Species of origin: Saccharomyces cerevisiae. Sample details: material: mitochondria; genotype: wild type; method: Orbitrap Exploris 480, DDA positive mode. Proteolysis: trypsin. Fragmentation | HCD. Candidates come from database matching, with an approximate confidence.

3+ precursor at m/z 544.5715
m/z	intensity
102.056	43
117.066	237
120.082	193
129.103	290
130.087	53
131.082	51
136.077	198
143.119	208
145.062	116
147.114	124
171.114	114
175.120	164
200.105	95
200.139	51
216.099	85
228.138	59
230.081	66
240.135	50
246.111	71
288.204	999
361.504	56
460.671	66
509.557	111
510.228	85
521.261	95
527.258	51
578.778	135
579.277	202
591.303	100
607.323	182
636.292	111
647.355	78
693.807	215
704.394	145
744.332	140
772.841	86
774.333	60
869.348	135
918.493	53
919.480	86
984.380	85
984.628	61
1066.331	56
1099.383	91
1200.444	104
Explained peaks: y1 (175.120); y2 (288.204); y5 (607.323); y8²⁺ (521.261); y9²⁺ (578.778); y10²⁺ (636.292); y11²⁺ (693.807); y12²⁺ (744.332); y13²⁺ (772.841); b2 (145.062); b3 (246.111); a2 (117.066); F immonium (120.082); Y immonium (136.077)
Best match: SGTDDDRYDFGDLR
Est. probability: 0.99
Modified residues: none | Chemical formula: C67H98N20O28 | Explained intensity: 50% | Bond coverage: 9 of 13 | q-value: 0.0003 | Protein's organism: Saccharomyces cerevisiae | Precursor neutral mass: 1630.693 Da